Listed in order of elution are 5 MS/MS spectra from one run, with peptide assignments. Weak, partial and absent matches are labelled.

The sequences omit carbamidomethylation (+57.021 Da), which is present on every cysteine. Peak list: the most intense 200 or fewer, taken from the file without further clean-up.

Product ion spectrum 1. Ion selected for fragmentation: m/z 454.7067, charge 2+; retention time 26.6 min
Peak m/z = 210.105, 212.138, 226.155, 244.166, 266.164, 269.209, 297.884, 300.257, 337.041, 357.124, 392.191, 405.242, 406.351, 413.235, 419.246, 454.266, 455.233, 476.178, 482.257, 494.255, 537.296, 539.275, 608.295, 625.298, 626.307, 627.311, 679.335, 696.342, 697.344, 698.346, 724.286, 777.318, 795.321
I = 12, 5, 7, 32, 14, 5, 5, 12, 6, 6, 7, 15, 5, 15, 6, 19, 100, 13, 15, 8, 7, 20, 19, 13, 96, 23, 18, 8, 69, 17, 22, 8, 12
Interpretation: LASGS[Phospho]FDK[Label:2H(4)]
Confidence: probable, 95%
Modifications: phosphorylation on S5 and a SILAC label on K8
Calculated mass: 907.3990 Da
Precursor error: -0.2 ppm
Peak identities: 626.307 y6-H3PO4, 697.344 y7-H3PO4, 244.166 a3, 627.311 y6-H3PO4+i, 724.286 y6, 539.275 y5-H3PO4, 698.346 y7-H3PO4+i, 482.257 y4-H3PO4, 413.235 y3, 266.164 y2, 795.321 y7, 777.318 y7-H2O

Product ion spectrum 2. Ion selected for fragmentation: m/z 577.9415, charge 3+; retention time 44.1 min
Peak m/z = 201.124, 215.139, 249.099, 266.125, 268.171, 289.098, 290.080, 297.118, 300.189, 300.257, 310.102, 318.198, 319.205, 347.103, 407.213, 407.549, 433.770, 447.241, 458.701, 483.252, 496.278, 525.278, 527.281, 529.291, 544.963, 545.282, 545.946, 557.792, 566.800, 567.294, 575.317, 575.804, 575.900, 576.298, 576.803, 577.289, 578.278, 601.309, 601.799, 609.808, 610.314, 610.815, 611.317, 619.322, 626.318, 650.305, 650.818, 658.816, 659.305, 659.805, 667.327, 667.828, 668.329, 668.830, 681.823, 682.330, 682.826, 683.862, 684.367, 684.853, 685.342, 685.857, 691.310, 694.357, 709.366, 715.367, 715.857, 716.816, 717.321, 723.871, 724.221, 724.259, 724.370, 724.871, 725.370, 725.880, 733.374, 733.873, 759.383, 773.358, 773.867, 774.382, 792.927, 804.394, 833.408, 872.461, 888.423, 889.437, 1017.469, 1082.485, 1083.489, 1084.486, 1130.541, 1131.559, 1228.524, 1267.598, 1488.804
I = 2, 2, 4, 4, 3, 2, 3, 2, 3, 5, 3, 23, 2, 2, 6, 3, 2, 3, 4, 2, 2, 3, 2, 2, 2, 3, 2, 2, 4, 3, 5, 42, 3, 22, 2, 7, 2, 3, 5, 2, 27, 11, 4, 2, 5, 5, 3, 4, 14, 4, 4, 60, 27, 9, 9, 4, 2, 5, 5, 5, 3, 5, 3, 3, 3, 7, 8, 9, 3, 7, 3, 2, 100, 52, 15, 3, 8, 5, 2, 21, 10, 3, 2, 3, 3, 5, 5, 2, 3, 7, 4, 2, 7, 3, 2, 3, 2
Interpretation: SVLDS[Phospho]PSR[Label:13C(6)]LDEEHR[Label:13C(6)]
Confidence: confident, 99%
Modifications: phosphorylation on S5, a heavy SILAC label on R8 and a heavy SILAC label on R14
Calculated mass: 1730.8028 Da
Precursor error: -0.0 ppm
Peak identities: 724.370 y12-H3PO4^2, 667.828 y11-H3PO4^2, 724.871 y12-H3PO4^2+i, 575.804 y9^2, 668.329 y11-H3PO4^2+i, 610.314 y10-H3PO4^2, 318.198 y2, 773.358 y12^2, 725.370 y12-H3PO4^2+2i, 659.305 y10^2, 610.815 y10-H3PO4^2+i, 773.867 y12^2+i, 668.830 y11-H3PO4^2+2i, 716.816 y11^2, 611.317 y10-H3PO4^2+2i, 659.805 y10^2+i, 566.800 y9-H2O^2, 447.241 y3, 717.321 y11^2+i, 804.394 y6, 300.189 b3, 567.294 y9-NH3^2, 691.310 y5, 545.282 precursor-H3PO4^3, 527.281 y8^2

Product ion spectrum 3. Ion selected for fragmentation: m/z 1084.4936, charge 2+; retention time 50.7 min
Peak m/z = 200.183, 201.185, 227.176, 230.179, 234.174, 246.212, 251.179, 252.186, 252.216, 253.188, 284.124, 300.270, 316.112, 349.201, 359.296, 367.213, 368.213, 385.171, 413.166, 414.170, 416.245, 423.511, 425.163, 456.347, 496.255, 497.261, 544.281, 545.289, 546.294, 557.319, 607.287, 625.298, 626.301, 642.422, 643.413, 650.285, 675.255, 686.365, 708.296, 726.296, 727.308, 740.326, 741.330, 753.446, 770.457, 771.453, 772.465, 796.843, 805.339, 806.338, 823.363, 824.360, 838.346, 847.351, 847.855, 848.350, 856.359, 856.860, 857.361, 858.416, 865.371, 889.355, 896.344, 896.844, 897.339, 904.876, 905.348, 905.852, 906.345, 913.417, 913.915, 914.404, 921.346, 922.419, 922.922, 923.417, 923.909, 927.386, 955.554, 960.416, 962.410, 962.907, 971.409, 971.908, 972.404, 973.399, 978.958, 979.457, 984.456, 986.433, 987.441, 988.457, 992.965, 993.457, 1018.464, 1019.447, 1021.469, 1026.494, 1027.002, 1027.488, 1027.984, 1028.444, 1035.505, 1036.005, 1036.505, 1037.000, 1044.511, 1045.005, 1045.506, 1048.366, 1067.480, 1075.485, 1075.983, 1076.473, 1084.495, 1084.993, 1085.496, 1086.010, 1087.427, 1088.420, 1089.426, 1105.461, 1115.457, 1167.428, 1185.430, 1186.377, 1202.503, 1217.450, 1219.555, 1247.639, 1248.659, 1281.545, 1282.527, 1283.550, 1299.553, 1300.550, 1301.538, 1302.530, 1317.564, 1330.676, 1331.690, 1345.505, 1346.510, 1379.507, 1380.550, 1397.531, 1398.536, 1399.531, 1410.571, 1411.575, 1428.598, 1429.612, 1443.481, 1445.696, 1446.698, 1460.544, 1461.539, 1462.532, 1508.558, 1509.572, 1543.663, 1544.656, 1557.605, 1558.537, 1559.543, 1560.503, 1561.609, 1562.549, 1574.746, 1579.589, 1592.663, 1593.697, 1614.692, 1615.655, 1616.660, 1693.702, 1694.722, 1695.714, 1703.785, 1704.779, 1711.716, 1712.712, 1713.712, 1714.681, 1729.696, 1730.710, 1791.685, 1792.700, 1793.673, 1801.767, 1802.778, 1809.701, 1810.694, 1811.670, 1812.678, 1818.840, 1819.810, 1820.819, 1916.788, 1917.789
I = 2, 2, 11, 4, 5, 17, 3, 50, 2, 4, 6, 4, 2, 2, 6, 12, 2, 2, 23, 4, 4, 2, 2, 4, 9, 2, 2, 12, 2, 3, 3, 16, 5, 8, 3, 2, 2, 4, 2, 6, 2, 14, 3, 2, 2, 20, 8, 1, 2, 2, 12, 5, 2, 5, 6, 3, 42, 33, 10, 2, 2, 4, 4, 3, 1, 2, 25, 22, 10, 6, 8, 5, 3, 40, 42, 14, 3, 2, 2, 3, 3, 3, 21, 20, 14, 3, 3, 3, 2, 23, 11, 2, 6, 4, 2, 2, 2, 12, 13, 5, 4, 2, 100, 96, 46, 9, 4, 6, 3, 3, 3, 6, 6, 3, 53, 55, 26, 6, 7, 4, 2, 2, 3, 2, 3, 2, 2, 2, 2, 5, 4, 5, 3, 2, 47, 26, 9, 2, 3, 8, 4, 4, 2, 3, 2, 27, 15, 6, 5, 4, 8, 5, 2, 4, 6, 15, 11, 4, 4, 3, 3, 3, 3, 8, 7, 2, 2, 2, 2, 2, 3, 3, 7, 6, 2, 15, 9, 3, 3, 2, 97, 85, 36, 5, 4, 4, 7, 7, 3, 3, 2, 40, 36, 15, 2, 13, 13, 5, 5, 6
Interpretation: LLK[Label:2H(4)]PGEEPSEYT[Phospho]DEEDTK[Label:2H(4)]
Confidence: confident, 99%
Modifications: a SILAC label on K3, phosphorylation on T12 and a SILAC label on K18
Calculated mass: 2166.9697 Da
Precursor error: +1.3 ppm
Peak identities: 1035.505 precursor-H3PO4^2, 1711.716 y15-H3PO4, 1036.005 precursor-H3PO4^2+i, 1712.712 y15-H3PO4+i, 1084.993 precursor^2+i, 1084.495 precursor^2, 252.186 y2, 1299.553 y11-H3PO4, 1036.505 precursor-H3PO4^2+2i, 922.922 y16-H3PO4^2+i, 856.359 y15-H3PO4^2, 922.419 y16-H3PO4^2, 1809.701 y15, 1810.694 y15+i, 1713.712 y15-H3PO4+2i, 856.860 y15-H3PO4^2+i, 1397.531 y11, 1300.550 y11-H3PO4+i, 1085.496 precursor^2+2i, 905.348 y15^2, 413.166 PGEE internal, 986.433 y8-H3PO4, 905.852 y15^2+i, 971.409 y16^2, 971.908 y16^2+i, 771.453 b7, 246.212 LK[Label:2H(4)] internal, 625.298 y5, 1398.536 y11+i, 972.404 y16^2+2i, 740.326 y6, 923.417 y16-H3PO4^2+2i, 1818.840 b16-H3PO4, 823.363 y7-H3PO4, 367.213 y3, 987.441 y8-H3PO4+i, 227.176 b2, 906.345 y15^2+2i, 857.361 y15-H3PO4^2+2i, 496.255 y4, 1037.000 precursor-H3PO4^2+3i, 1428.598 y12-H3PO4, 642.422 b6, 1330.676 b12-H3PO4, 1791.685 y15-H2O, 1792.700 y15-H2O+i, 359.296 b3, 284.124 PGE internal, 1399.531 y11+2i, 1075.485 precursor-H2O^2, 1075.983 precursor-H2O^2+i, 1917.789 b16+i, 1446.698 b13-H3PO4+i, 1247.639 b11, 824.360 y7-H3PO4+i, 1916.788 b16, 234.174 y2-H2O, 1429.612 y12-H3PO4+i, 626.301 y5+i, 416.245 K[Label:2H(4)]PGE internal, 1445.696 b13-H3PO4, 1508.558 y12-H2O, 896.344 y15-H2O^2, 253.188 y2+i, 230.179 K[Label:2H(4)]P internal, 414.170 PGEE internal+i, 456.347 b4, 1331.690 b12-H3PO4+i, 962.907 y16-H2O^2+i, 1509.572 y12-H2O+i, 979.457 y17-H3PO4^2+i, 1379.507 y11-H2O, 1115.457 y9-H3PO4, 607.287 y5-H2O, 1801.767 b15, 1703.785 b15-H3PO4, 896.844 y15-H2O^2+i, 962.410 y16-H2O^2, 741.330 y6+i, 978.958 y17-H3PO4^2, 921.346 y7, 497.261 y4+i, 1704.779 b15-H3PO4+i, 1802.778 b15+i, 1574.746 b14-H3PO4, 316.112 GEE internal, 1019.447 y17-NH3^2, 1202.503 y10-H3PO4, 349.201 y3-H2O, 650.285 y11-H3PO4^2, 368.213 y3+i, 753.446 b7-H2O, 897.339 y15-H2O^2+2i

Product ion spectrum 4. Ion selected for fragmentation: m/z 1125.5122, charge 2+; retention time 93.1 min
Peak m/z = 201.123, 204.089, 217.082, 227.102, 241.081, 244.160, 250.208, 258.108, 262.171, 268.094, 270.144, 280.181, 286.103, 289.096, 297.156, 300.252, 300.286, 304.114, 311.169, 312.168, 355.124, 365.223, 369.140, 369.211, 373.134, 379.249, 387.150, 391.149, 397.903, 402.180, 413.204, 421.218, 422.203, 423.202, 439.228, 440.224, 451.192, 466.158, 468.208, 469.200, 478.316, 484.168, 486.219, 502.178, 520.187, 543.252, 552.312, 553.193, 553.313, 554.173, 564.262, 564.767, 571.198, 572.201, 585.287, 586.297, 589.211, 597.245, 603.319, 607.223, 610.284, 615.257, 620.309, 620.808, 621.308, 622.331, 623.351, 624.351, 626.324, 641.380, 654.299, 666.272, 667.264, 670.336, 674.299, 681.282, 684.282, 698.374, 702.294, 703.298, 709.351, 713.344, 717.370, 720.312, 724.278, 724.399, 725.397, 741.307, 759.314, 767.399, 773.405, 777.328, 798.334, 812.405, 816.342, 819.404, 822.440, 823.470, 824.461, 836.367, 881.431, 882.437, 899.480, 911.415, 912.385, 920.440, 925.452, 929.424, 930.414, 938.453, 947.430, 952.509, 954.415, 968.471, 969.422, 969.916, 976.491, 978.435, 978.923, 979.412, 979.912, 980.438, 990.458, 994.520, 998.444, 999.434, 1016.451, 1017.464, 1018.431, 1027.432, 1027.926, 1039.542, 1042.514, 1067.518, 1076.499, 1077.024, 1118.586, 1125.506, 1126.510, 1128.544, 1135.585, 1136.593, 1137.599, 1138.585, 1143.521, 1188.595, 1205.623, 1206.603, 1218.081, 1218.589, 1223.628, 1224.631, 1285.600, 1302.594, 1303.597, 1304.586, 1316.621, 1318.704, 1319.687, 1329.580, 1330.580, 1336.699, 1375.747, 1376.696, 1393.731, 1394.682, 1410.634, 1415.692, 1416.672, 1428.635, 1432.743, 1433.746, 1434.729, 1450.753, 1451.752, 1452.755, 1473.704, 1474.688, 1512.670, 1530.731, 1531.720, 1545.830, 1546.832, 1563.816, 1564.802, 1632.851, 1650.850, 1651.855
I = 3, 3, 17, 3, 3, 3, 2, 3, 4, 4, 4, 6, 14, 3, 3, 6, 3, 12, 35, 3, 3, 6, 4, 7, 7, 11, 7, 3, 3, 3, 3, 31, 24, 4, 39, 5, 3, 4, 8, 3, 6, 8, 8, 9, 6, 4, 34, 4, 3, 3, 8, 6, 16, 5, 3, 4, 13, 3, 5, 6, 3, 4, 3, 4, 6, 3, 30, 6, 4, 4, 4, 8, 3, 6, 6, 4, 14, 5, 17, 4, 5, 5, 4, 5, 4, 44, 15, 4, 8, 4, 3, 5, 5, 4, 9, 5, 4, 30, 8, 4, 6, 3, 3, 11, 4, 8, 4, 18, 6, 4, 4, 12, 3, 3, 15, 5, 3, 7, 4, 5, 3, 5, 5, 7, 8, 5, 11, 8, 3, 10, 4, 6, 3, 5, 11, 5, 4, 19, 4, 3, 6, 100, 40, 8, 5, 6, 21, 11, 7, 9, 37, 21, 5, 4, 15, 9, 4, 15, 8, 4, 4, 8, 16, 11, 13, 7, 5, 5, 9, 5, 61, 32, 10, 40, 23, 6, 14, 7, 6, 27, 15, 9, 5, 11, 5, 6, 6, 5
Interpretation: SESTDSLGGLS[Phospho]PSEVTAIQCK[Label:2H(4)]
Confidence: confident, 99%
Modifications: phosphorylation on S11 and a SILAC label on K21
Calculated mass: 2249.0072 Da
Precursor error: +1.2 ppm
Peak identities: 1136.593 y10, 1432.743 y14-H3PO4, 724.399 y6, 1137.599 y10+i, 439.228 y3, 311.169 y2, 552.312 y4, 1433.746 y14-H3PO4+i, 421.218 y3-H2O, 823.470 y7, 623.351 y5, 1530.731 y14, 422.203 y3-NH3, 1205.623 y11-H3PO4, 929.424 b10-H2O, 702.294 b7-H2O, 217.082 b2, 1318.704 y12-H3PO4, 1303.597 y11, 725.397 y6+i, 1473.704 y13, 286.103 b3-H2O, 589.211 b6-H2O, 304.114 b3, 952.509 y8, 1016.451 b11-H3PO4, 502.178 b5-H2O, 1545.830 y15-H3PO4, 816.342 b9-H2O, 1416.672 y12, 1017.464 b11-H3PO4+i, 759.314 b8-H2O, 387.150 b4-H2O, 1632.851 y16-H3PO4, 1039.542 y9, 607.223 b6, 624.351 y5+i, 520.187 b5, 1546.832 y15-H3PO4+i, 603.319 y11-H3PO4^2, 720.312 b7, 1285.600 y11-H2O, 1428.635 b15-H3PO4, 777.328 b8, 1118.586 y10-H2O, 703.298 b7-H2O+i, 1329.580 b14-H3PO4, 947.430 b10, 1330.580 b14-H3PO4+i, 402.180 IQC internal, 553.313 y4+i, 289.096 QC internal, 413.204 PSEV internal, 201.123 SL internal, 391.149 STDS internal, 585.287 PSEVTA internal

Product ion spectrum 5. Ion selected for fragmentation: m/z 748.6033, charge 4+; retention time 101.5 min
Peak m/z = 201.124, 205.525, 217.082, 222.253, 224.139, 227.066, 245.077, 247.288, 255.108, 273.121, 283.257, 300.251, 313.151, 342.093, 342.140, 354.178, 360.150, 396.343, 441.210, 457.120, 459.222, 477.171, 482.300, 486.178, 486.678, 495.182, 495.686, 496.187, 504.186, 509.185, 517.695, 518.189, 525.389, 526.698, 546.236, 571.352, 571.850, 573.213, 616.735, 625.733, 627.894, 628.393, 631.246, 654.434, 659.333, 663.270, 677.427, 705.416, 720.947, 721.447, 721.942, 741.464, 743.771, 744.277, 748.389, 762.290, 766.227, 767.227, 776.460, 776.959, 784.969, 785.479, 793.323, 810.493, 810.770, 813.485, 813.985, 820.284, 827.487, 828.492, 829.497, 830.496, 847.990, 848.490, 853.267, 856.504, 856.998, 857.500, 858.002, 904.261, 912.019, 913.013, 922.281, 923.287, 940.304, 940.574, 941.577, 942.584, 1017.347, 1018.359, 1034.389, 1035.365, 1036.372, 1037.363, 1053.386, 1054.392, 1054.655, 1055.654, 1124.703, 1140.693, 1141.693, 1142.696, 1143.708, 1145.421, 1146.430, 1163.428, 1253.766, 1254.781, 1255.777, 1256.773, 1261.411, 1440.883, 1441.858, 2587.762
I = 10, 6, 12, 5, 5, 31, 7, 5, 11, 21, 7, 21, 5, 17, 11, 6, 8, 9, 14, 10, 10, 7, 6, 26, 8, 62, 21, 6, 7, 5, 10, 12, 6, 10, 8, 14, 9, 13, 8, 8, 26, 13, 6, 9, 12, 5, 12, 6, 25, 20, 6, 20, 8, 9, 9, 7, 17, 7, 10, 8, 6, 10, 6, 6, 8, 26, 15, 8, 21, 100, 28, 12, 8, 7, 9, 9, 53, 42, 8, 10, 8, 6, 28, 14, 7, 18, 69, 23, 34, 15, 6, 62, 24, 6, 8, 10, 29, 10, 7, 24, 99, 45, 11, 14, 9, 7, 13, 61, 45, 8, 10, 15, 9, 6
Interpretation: EDDDGDHSS[Phospho]LQSGQSVISLLSSEELK[Label:2H(4)]K[Label:2H(4)]
Confidence: possible, 50%
Next best: EDDDGDHS[Phospho]SLQSGQSVISLLSSEELK[Label:2H(4)]K[Label:2H(4)], unlikely, 35%; EDDDGDHSSLQS[Phospho]GQSVISLLSSEELK[Label:2H(4)]K[Label:2H(4)], unlikely, 10%
Peak identities, assuming the first: 828.492 y7, 1141.693 y10, 941.577 y8, 1254.781 y11, 856.998 y16^2, 1255.777 y11+i, 1142.696 y10+i, 857.500 y16^2+i, 227.066 b2-H2O, 1054.655 y9, 829.497 y7+i, 627.894 y11^2, 813.485 y15^2, 720.947 y13^2, 942.584 y8+i, 273.121 QSG internal, 721.447 y13^2+i, 741.464 y6, 342.093 b3-H2O, 766.227 b7-H2O, 1440.883 y13, 813.985 y15^2+i, 571.352 y10^2, 628.393 y11^2+i, 217.082 a2, 677.427 y12^2, 830.496 y7+2i, 255.108 QSG-H2O internal, 1143.708 y10+2i, 1054.392 b10-H3PO4+i, 201.124 IS internal, 457.120 b4-H2O, 776.460 y14-NH3^2, 1055.654 y9+i, 1261.411 b11-H2O, 571.850 y10^2+i, 654.434 y5, 396.343 y3, 853.267 b8-H2O, 776.959 y14-NH3^2+i, 810.770 b15-H2O^2, 1053.386 b10-H3PO4, 912.019 y17-H2O^2, 360.150 SGQS internal, 847.990 y16-H2O^2, 858.002 y16^2+2i, 1256.773 y11+2i, 283.257 y2, 848.490 y16-H2O^2+i, 245.077 b2, 767.227 b7-H2O+i, 940.304 b9-H3PO4, 525.389 y4, 810.493 y7-H2O, 784.969 y14^2, 721.942 y13^2+2i

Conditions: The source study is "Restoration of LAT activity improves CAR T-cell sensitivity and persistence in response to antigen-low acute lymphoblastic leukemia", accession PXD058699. Source species: Homo sapiens. Recorded for this sample: strain: Jurkat (CD22BBz CAR clone) co-incubated with NALM6; material: cells; time: 15 min co-incubation; extract: phosphopeptides (TiO2 and Fe-NTA enrichment); fraction: high pH fraction 5. Digestion was done with trypsin. Mass spectrometer Q Exactive HF-X, fragmentation HCD.